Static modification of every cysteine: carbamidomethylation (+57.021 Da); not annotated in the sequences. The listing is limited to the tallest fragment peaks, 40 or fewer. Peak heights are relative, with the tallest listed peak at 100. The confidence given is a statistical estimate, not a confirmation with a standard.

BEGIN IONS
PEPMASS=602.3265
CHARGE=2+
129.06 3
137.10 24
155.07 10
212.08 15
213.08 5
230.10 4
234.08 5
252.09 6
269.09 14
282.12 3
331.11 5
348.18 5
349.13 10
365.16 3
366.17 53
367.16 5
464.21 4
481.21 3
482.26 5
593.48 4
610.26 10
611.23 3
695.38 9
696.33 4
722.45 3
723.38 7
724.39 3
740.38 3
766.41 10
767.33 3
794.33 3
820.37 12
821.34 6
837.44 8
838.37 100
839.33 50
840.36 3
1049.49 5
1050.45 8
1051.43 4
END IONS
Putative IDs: {"R[+10.0083]DVTQLDPNK[+8.0142]": "99%"}
Mods: a heavy SILAC label on R1 and a heavy SILAC label on K10; Formula: C37[13C]12H84N10[15N]6O18; Theoretical neutral mass: 1202.6374 Da; Error: +0.9 ppm; Intensity explained: 77%; Bonds covered: 7 of 9; From protein: FAS-associated factor 1 (FAF1, Q9UNN5); Taxon: Homo sapiens; Order not shown by the fragments: R1-D2, V3-T4
Fragment matches:
m/z 137.10: y1-H2O
m/z 155.07: y1
m/z 252.09: y2-NH3
m/z 269.09: y2
m/z 282.12: b2
m/z 348.18: y3-H2O
m/z 349.13: y3-NH3
m/z 366.17: y3
m/z 367.16: y3 iso1
m/z 481.21: y4
m/z 482.26: b4
m/z 610.26: b5
m/z 611.23: b5 iso1
m/z 695.38: a6
m/z 722.45: y6
m/z 723.38: b6
m/z 724.39: b6 iso1
m/z 820.37: b7-H2O
m/z 838.37: b7
m/z 839.33: b7 iso1
m/z 1049.49: b9

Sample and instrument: This one is from Homo sapiens. Data were collected on Orbitrap Fusion. MS2 resolution: low (0.5 m/z tolerance).